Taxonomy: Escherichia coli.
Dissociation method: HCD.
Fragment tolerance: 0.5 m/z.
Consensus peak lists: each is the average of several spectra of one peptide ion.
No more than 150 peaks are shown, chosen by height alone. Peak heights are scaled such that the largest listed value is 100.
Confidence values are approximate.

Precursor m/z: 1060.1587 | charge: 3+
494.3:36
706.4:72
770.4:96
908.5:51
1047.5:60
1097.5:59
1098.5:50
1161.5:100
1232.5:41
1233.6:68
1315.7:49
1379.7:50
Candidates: {"LTNTDLSFGPFKEWYFANNYIYDM[+15.9949]GR": "low"}
Fragment assignments: 494.3 y4, 770.4 y6, 1047.5 y8, 1161.5 y9, 1232.5 y10, 1379.7 y11